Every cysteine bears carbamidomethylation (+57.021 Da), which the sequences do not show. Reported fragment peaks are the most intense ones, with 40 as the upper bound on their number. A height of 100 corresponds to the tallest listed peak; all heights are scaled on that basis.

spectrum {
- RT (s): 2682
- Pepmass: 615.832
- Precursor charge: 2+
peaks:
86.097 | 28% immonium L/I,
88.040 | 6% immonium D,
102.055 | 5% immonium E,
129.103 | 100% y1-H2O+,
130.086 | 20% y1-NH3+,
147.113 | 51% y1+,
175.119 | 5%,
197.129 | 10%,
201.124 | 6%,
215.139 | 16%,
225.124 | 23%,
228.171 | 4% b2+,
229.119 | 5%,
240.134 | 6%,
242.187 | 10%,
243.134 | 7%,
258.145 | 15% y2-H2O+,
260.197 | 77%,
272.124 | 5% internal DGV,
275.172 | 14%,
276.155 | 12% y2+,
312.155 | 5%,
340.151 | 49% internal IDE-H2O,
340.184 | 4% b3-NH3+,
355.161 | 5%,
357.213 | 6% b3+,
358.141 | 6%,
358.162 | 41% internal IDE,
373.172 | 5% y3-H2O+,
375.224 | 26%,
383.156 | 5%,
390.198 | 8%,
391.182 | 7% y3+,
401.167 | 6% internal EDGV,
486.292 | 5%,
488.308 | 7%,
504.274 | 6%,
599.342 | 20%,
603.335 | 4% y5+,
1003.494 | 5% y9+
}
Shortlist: {"VKEDGVVIDEK": "99%"}
Chemical formula: C53H91N13O20; Explained intensity: 58%; Cleavages seen: 6 of 10; Organism: Staphylococcus aureus; Residues the ladder does not order: V1-K2, D4-V6, V7-I8

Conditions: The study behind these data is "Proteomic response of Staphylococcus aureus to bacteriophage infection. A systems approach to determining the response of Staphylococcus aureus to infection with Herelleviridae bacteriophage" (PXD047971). Biological source: Staphylococcus aureus. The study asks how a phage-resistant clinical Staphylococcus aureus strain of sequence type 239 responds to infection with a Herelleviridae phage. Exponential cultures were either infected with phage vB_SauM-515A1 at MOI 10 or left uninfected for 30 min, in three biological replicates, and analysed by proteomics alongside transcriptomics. Sample details: strain: SA191REV (sequence type 239); material: cells; medium: LB. Digested with trypsin. Acquired on Q Exactive HF.